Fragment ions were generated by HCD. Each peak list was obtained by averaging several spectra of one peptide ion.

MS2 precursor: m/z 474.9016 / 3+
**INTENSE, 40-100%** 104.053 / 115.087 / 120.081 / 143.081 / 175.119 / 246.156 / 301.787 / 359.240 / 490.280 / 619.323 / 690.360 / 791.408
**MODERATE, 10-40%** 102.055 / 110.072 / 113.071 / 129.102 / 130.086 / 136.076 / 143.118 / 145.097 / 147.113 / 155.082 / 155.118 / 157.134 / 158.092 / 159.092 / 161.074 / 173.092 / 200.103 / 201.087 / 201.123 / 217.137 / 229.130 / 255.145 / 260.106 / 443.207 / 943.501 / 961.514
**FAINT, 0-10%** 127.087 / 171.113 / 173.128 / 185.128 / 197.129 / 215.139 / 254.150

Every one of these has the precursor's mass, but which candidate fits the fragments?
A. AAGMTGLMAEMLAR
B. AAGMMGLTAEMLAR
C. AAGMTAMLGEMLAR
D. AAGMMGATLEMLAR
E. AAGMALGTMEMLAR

Answer: B

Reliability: 0.99
Assigned peaks: y(4) 490.280, a(2) 115.087, y(5) 619.323, y(1) 175.119, immonium M 104.053, y(6) 690.360, y(3) 359.240, b(2) 143.081, y(7) 791.408, y(2) 246.156, int TA 173.092, int TA-CO 145.097, b(3) 200.103, immonium E 102.055, int AE 201.087, y(9) 961.514, y(2)-NH3 229.130, int GL-CO 143.118, y(1)-NH3 158.092, y(9)-H2O 943.501, int AGM 260.106, int TA-H2O 155.082, int LA-CO 157.134, int LA 185.128, int LT-H2O 197.129, int LT 215.139, int GL 171.113